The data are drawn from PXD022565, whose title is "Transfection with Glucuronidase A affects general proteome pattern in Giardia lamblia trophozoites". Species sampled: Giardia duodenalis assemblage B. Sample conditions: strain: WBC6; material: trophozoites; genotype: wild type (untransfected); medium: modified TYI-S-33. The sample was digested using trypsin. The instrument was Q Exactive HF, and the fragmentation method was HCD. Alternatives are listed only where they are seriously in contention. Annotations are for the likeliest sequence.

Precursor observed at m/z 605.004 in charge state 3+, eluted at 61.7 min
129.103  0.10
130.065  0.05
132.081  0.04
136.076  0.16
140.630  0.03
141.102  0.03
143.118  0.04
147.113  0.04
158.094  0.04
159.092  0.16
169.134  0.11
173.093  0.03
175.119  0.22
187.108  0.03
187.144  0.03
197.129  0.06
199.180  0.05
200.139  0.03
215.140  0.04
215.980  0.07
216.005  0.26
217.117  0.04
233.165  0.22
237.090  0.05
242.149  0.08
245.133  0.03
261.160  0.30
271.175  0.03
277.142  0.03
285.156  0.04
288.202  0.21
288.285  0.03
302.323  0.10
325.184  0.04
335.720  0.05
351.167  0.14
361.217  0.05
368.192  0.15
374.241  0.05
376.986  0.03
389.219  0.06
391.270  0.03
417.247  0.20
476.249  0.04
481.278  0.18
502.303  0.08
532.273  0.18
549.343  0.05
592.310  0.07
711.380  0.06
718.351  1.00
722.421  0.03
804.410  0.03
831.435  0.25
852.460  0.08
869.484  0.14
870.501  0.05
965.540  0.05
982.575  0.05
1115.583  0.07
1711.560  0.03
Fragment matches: 175.119 y1; 288.202 y2; 417.247 y3; 532.273 y4; 718.351 y5; 831.435 y6; 1115.583 y9; 261.160 b2; 374.241 b3; 502.303 b4; 869.484 b8; 982.575 b9; 158.094 y1-NH3; 271.175 y2-NH3; 351.167 y5-NH3^2+; 711.380 y12-H2O^2+; 852.460 b8-NH3; 965.540 b9-NH3; 233.165 a2; 169.134 internal PV-CO; 197.129 internal PV; 242.149 internal IQ; 285.156 internal GNL; 368.192 internal PVGN; 389.219 internal FIQ; 481.278 internal PVGNL; 159.092 imm. W
Call: IFIQPVGNLIWDELR (99%)
PTMs: none
Monoisotopic mass: 1811.9934 Da
Bond coverage: 11 of 14
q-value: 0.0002
Stretches of unproven order: I1-F2, P5-V6, G7-N8